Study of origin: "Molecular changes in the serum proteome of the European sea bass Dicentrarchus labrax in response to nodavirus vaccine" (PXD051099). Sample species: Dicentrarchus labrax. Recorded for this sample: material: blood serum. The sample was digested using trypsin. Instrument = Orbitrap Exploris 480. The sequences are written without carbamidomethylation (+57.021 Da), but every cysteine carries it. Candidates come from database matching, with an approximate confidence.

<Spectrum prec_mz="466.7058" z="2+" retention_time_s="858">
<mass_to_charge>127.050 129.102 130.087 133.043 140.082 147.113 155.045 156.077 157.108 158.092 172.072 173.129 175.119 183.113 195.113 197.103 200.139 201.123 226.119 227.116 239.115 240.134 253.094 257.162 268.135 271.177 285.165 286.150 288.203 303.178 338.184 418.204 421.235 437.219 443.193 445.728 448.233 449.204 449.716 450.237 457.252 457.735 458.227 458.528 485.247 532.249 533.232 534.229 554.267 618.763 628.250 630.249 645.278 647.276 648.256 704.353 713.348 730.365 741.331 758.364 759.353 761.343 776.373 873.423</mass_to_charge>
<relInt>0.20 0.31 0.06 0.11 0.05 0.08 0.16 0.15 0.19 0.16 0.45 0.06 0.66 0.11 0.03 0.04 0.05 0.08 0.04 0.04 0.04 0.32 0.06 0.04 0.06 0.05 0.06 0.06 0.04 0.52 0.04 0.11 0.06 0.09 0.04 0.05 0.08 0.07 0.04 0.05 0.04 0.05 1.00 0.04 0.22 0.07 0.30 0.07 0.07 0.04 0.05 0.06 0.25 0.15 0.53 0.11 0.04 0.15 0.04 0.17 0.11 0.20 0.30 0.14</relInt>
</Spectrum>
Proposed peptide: GNIDN(deam)DQR
Est. probability: 0.98
Modified residues: deamidation on N5
Explained intensity: 38%
Bond coverage: 6 of 7
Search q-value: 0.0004
Protein: Anaphylatoxin-like domain-containing protein (LOC127354389, A0A8C4HNA4)
Position in protein: 1468-1475
Protein's organism: Dicentrarchus labrax
Precursor neutral mass: 931.397 Da
Residues the ladder does not order: G1-N2
Explained peaks:
  155.045 b2-NH3
  157.108 y1-H2O
  158.092 y1-NH3
  172.072 b2
  175.119 y1
  257.162 a3
  285.165 y2-H2O
  286.150 y2-NH3
  303.178 y2
  418.204 y3
  533.232 y4
  648.256 y5
  761.343 y6